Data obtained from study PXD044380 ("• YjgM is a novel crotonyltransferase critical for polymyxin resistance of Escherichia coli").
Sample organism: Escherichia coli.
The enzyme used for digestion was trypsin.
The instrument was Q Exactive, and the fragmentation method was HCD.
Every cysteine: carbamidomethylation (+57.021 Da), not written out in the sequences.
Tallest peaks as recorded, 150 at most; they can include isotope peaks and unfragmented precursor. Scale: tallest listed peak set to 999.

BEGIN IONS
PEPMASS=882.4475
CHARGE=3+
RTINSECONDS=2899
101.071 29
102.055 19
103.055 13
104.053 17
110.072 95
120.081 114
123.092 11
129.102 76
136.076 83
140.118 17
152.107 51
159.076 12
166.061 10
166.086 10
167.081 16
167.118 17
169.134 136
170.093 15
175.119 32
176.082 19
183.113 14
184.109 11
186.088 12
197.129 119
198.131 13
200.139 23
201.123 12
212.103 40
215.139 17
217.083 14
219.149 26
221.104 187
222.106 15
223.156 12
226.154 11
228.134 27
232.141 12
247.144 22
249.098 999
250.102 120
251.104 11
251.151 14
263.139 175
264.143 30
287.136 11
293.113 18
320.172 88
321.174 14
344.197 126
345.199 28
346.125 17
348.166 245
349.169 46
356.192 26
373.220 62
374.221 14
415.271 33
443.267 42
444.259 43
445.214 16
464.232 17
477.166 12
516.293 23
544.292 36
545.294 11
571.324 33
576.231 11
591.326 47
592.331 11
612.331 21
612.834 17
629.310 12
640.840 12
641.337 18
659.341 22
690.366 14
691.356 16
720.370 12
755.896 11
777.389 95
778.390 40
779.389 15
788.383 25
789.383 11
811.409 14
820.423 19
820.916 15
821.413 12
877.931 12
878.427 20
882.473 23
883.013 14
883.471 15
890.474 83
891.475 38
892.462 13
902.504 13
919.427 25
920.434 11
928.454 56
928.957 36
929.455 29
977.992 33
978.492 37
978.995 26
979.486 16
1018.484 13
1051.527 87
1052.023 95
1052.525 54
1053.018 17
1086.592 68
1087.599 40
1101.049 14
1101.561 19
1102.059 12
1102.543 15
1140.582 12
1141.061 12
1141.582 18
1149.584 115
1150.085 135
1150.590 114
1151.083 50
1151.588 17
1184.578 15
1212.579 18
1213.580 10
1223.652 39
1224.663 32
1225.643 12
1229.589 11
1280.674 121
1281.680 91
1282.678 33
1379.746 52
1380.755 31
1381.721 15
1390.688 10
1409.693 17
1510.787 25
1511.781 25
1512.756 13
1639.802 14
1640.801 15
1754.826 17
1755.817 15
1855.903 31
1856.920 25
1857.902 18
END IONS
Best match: (-17.03)-QHVPVFVTDEMVGHK(+68.03)LGEFAPTR
ID confidence: secure, 99%
Competing matches: none found
Mods: cyclisation to pyroglutamate on the N-terminus and crotonylation on K15
Backbone bonds with an ion: 20 of 22
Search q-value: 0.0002
Source protein: Small ribosomal subunit protein uS19 (rpsS, P0A7U5)
Residues: 56-78
Protein's organism: Escherichia coli
Fragment annotation: 101.071 (imm Q), 102.055 (imm E), 104.053 (imm M), 110.072 (imm H), 120.081 (imm F), 169.134 (internal VP-CO), 175.119 (y1), 183.113 (internal VT-H2O), 197.129 (internal VP), 198.131 (internal VP 13C), 201.123 (internal VT), 217.083 (internal TD), 219.149 (internal VF-CO), 221.104 (a2), 222.106 (a2 13C), 247.144 (internal VF), 249.098 (b2), 250.102 (b2 13C), 251.104 (b2 13C2), 320.172 (a3), 321.174 (a3 13C), 344.197 (internal PVF), 345.199 (internal PVF 13C), 346.125 (internal TDE), 348.166 (b3), 349.169 (b3 13C), 356.192 (y3-NH3), 373.220 (y3), 374.221 (y3 13C), 443.267 (internal VPVF), 444.259 (y4), 445.214 (b4), 477.166 (internal TDEM), 516.293 (a5), 544.292 (b5), 545.294 (b5 13C), 591.326 (y5), 592.331 (y5 13C), 612.331 (y10^2), 612.834 (y10^2 13C), 640.840 (y11^2), 641.337 (y11^2 13C), 659.341 (internal PVFVTD), 691.356 (b6), 720.370 (y6), 755.896 (y13^2), 777.389 (y7), 778.390 (y7 13C), 779.389 (y7 13C2), 811.409 (y14-H2O^2), 820.423 (y14^2), 877.931 (y15^2), 878.427 (b15^2), 890.474 (y8), 891.475 (y8 13C), 928.454 (y16^2), 928.957 (y16^2 13C), 929.455 (y16^2 13C2), 977.992 (y17^2), 978.492 (y17^2 13C), 978.995 (y17^2 13C2), 1051.527 (y18^2), 1052.023 (y18^2 13C), 1052.525 (y18^2 13C2), 1053.018 (y18^2 13C3), 1086.592 (y9), 1087.599 (y9 13C), 1101.049 (y19^2), 1140.582 (y20-H2O^2), 1141.061 (y20-NH3^2), 1149.584 (y20^2), 1150.085 (y20^2 13C), 1150.590 (y20^2 13C2), 1151.083 (y20^2 13C3), 1223.652 (y10), 1224.663 (y10 13C), 1280.674 (y11), 1281.680 (y11 13C), 1282.678 (y11 13C2), 1379.746 (y12), 1380.755 (y12 13C), 1510.787 (y13), 1511.781 (y13 13C), 1855.903 (y16), 1856.920 (y16 13C)